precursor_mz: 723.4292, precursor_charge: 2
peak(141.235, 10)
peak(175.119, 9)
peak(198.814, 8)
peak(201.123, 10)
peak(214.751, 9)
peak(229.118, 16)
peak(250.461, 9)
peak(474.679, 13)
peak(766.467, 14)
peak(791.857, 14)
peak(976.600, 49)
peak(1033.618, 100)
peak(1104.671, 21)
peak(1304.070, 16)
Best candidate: LDLAGPLLAFLFR (0.99)
Chemical formula: C71H112N16O16 | Precursor mass error: -0.3 ppm | Explained intensity: 66% | Bonds covered: 5 of 12 | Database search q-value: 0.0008 | Observed mass: 1444.844 Da
Peak annotations:
peak(141.235, 10) <unassigned>
peak(175.119, 9) <y1>
peak(198.814, 8) <unassigned>
peak(201.123, 10) <a2>
peak(214.751, 9) <unassigned>
peak(229.118, 16) <b2>
peak(250.461, 9) <unassigned>
peak(474.679, 13) <unassigned>
peak(766.467, 14) <y6>
peak(791.857, 14) <unassigned>
peak(976.600, 49) <y8>
peak(1033.618, 100) <y9>
peak(1104.671, 21) <unassigned>
peak(1304.070, 16) <unassigned>

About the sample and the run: Organism(s): Homo sapiens. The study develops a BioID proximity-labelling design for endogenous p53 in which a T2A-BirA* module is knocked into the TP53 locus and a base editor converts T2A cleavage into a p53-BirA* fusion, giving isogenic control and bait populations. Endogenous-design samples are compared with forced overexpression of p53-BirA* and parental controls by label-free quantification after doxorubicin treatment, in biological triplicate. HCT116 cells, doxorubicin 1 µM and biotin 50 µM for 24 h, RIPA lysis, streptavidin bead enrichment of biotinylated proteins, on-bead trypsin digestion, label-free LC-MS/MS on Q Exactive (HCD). Sample details: strain: HCT116; material: cells; treatment: doxorubicin and biotin; dose: doxorubicin 1 µM; biotin 50 µM; time: 24 h; medium: McCoy's 5A with dialyzed FBS; extract: streptavidin enrichment of biotinylated proteins. The digestion used trypsin. Instrument: Q Exactive. These are deconvoluted peaks, so an ion of higher charge, the precursor included, can appear at its 1+ m/z.